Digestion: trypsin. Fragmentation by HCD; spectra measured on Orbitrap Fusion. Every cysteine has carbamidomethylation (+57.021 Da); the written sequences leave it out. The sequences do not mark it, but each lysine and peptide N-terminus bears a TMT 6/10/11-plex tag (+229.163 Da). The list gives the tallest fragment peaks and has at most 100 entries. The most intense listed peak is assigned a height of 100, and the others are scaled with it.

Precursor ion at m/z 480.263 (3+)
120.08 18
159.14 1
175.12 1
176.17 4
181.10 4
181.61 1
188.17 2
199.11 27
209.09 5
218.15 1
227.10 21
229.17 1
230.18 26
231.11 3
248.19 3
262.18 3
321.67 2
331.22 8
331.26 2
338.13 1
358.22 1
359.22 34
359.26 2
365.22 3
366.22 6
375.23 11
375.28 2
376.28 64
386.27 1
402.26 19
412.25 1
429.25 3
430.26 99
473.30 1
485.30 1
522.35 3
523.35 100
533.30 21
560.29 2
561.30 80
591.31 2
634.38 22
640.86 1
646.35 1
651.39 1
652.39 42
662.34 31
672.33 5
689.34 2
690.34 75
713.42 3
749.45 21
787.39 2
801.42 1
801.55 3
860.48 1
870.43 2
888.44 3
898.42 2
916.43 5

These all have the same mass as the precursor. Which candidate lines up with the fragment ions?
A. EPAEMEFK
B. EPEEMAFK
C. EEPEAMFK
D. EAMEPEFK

Candidate D: EAMEPEFK.

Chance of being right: 0.99
Annotated peaks: 523.35 is y2, 430.26 is b2, 561.30 is b3, 690.34 is b4, 376.28 is y1, 652.39 is y3, 359.22 is b1, 662.34 is a4, 199.11 is EP-CO internal, 634.38 is y3-H2O, 749.45 is y4, 533.30 is a3, 227.10 is EP internal, 402.26 is a2, 120.08 is Imm-F, 375.23 is y4++, 331.22 is a1, 366.22 is y4-H2O++, 672.33 is b4-H2O, 916.43 is b6, 209.09 is EP-H2O internal, 888.44 is a6, 262.18 is y2++, 787.39 is b5, 359.26 is y1-NH3, 898.42 is b6-H2O, 860.48 is y5-H2O, 412.25 is b2-H2O